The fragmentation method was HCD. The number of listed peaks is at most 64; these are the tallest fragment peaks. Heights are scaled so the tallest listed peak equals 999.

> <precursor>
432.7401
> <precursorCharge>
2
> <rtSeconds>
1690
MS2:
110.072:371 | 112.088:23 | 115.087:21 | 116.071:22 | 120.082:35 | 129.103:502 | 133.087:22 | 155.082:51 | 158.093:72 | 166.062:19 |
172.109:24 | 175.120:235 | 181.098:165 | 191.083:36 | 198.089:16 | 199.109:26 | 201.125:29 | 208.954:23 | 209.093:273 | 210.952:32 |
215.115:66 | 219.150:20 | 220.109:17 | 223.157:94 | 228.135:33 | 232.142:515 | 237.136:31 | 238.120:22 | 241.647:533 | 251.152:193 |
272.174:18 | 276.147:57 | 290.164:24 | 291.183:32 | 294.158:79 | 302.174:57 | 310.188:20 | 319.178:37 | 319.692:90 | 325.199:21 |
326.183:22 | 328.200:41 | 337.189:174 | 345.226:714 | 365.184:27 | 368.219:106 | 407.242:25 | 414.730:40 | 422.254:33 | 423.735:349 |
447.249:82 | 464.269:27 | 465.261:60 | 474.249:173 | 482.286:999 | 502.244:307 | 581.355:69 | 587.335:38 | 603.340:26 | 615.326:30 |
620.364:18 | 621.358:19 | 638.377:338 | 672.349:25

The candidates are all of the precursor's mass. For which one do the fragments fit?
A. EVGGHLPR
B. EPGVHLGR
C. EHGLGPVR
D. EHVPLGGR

B, which is EPGVHLGR.

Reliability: 0.99
Explained peaks: y_4 at 482.286, y_3 at 345.226, y_4++ at 241.647, y_2 at 232.142, imm. H at 110.072, precursor-H2O++ at 423.735, y_6 at 638.377, b_5-H2O at 502.244, b_2-H2O at 209.093, y_1 at 175.120, internal HL at 251.152, y_7++ at 368.219, internal HL-CO at 223.157, y_6++ at 319.692, internal GVH at 294.158, y_1-NH3 at 158.093, y_5 at 581.355, y_2-NH3 at 215.115, y_4-NH3 at 465.261, internal PG at 155.082, y_3-NH3 at 328.200, y_5++ at 291.183, internal VH at 237.136, b_6-H2O at 615.326, b_4-H2O at 365.184, a_2 at 199.109, internal GVHL at 407.242, b_7-H2O at 672.349, imm. R-NH3 at 112.088